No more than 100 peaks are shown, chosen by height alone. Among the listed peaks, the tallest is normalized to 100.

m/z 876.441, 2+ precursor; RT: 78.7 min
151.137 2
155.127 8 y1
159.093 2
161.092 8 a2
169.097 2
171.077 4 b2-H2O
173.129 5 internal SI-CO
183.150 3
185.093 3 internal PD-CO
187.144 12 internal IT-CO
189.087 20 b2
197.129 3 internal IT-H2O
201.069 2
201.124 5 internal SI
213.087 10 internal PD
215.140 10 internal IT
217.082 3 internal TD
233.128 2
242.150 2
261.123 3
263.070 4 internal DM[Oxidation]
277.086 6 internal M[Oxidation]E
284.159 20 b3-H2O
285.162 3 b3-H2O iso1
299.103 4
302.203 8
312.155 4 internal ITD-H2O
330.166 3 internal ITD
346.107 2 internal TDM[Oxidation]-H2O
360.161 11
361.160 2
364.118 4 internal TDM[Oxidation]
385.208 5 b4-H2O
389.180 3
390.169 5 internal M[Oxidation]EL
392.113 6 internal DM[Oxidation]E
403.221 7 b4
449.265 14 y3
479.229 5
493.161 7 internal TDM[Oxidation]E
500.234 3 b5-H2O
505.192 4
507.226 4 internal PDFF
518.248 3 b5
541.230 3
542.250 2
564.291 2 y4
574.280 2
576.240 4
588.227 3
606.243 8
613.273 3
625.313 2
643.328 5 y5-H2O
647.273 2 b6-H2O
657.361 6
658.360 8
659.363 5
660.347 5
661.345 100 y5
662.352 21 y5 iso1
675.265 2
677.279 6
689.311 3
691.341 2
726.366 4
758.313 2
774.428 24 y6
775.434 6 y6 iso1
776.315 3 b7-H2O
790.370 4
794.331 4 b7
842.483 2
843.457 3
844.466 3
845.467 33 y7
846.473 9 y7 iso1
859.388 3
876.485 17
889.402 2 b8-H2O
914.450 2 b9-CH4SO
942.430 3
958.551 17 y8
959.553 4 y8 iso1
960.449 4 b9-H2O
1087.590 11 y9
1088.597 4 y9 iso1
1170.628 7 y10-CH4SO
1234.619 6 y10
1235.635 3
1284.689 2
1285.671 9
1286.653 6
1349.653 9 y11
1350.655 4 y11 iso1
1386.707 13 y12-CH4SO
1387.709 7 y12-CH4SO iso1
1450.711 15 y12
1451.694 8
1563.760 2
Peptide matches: {"TSITDM[Oxidation]ELALPDFFK[Label:13C(6)15N(2)]": "very strong, 99%"}
Mods: oxidation on M6 and a heavy SILAC label on K15 | Elemental formula: C73[13C]6H122N14[15N]2O26S | Explained intensity: 72% | Bond coverage: 12 of 14 | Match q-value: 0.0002 | Protein: Cartilage-associated protein (CRTAP, O75718) | Order taken from the database: T1-S2

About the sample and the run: Sample species: Homo sapiens. The sample: strain: HAP1; material: cells; dose: 5 µM; time: 4 hours; extract: diGly (ubiquitin remnant) peptide enrichment. Proteolysis was carried out with trypsin. Instrument and fragmentation method: Q Exactive Plus, HCD.